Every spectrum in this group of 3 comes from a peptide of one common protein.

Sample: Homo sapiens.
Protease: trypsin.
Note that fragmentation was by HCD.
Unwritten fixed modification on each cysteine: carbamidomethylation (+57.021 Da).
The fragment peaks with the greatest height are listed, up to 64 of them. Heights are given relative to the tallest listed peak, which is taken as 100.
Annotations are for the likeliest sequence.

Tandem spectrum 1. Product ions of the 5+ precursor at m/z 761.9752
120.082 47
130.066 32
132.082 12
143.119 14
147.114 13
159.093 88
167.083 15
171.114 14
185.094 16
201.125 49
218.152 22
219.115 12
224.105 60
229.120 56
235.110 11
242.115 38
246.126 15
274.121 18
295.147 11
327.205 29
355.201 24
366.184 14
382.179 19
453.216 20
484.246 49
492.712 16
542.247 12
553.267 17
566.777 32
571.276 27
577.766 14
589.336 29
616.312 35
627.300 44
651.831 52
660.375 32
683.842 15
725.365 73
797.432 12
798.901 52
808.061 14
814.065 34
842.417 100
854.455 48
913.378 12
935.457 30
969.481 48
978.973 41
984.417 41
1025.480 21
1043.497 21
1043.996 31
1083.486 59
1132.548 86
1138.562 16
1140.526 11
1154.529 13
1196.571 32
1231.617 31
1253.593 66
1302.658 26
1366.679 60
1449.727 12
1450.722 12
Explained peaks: 147.114: y1 | 218.152: y2 | 589.336: y6 | 660.375: y7 | 797.432: y8 | 854.455: y9 | 969.481: y10 | 1132.548: y11 | 566.777: y11^2+ | 1231.617: y12 | 616.312: y12^2+ | 1302.658: y13 | 651.831: y13^2+ | 1449.727: y14 | 725.365: y14^2+ | 798.901: y15^2+ | 842.417: y16^2+ | 935.457: y17^2+ | 978.973: y18^2+ | 1043.497: y19^2+ | 814.065: y23^3+ | 229.120: b2 | 913.378: b8 | 984.417: b9 | 492.712: b9^2+ | 1083.486: b10 | 542.247: b10^2+ | 1196.571: b11 | 1253.593: b12 | 627.300: b12^2+ | 1366.679: b13 | 683.842: b13^2+ | 201.125: a2 | 143.119: internal AV-CO | 167.083: internal PS-H2O | 171.114: internal AV | 185.094: internal PS | 219.115: internal FA | 224.105: internal PSG-H2O | 235.110: internal SF | 242.115: internal PSG | 246.126: internal SW-CO | 274.121: internal SW | 295.147: internal FF | 355.201: internal GLPS | 366.184: internal FFA | 382.179: internal SFF | 453.216: internal SFFA | 484.246: internal PSGLE | 571.276: internal PSGLES | 120.082: immonium F | 159.093: immonium W | 1043.996: y19^2+ M+1 | 1450.722: y14 M+1
Peptide: VEMEDAHTAVIGLPSGLESWSFFAVYDGHAGSQVAK (prob. 99%)

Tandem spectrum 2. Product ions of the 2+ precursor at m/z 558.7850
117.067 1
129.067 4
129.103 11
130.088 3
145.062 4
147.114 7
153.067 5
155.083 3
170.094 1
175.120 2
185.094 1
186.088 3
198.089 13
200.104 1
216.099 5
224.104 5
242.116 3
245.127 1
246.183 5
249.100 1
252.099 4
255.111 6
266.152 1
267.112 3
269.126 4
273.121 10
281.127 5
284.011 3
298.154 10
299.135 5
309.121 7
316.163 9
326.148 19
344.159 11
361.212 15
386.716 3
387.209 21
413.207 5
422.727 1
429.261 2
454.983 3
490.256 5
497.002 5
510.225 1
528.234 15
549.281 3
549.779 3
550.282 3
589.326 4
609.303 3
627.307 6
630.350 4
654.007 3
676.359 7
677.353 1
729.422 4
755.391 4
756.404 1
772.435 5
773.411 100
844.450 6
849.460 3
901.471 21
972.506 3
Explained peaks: 147.114: y1 | 246.183: y2 | 361.212: y3 | 490.256: y4 | 589.326: y5 | 676.359: y6 | 773.411: y7 | 387.209: y7^2+ | 844.450: y8 | 422.727: y8^2+ | 901.471: y9 | 972.506: y10 | 145.062: b2 | 216.099: b3 | 273.121: b4 | 344.159: b5 | 129.103: y1-H2O | 130.088: y1-NH3 | 198.089: b3-H2O | 255.111: b4-H2O | 326.148: b5-H2O | 609.303: b8-H2O | 117.067: a2 | 245.127: a4 | 316.163: a5 | 549.779: prec-H2O^2+ | 129.067: internal AG | 185.094: internal PS | 200.104: internal AGA | 413.207: internal PSVE | 528.234: internal PSVEN[Deamidated] | 627.307: internal PSVEN[Deamidated]V | 550.282: prec-H2O^2+ M+1
Peptide: GSAGAPSVEN[Deamidated]VK (prob. 99%)

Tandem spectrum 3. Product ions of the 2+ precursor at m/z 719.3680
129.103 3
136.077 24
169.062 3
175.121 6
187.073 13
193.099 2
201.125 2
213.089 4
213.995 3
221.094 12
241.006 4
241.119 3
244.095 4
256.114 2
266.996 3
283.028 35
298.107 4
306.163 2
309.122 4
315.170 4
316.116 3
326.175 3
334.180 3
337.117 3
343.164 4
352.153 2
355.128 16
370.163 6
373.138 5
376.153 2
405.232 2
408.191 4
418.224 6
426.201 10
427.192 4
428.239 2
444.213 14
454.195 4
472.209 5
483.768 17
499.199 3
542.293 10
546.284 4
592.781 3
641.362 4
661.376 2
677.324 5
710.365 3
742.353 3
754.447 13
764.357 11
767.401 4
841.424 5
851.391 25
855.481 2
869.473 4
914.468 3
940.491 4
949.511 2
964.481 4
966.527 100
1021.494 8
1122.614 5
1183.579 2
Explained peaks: 175.121: y1 | 306.163: y2 | 405.232: y3 | 542.293: y4 | 641.362: y5 | 754.447: y6 | 869.473: y7 | 966.527: y8 | 483.768: y8^2+ | 1122.614: y10 | 187.073: b2 | 316.116: b3 | 373.138: b4 | 472.209: b5 | 949.511: y8-NH3 | 169.062: b2-H2O | 298.107: b3-H2O | 355.128: b4-H2O | 454.195: b5-H2O | 444.213: a5 | 710.365: prec-H2O^2+ | 213.089: internal PD | 244.095: internal GEG | 326.175: internal PDL | 343.164: internal GEGV | 661.376: internal PDLVHV
Peptide: Q[Deamidated]GEGVPDLVHVMR (prob. 99%)

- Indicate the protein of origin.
  Protein phosphatase 1A (PPM1A, P35813).

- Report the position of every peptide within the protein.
  VEMEDAHTAVIGLPSGLESWSFFAVYDGHAGSQVAK (34-69), GSAGAPSVENVK (87-98), QGEGVPDLVHVMR (323-335).

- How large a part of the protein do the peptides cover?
  Covered residues: 61/382 (16%).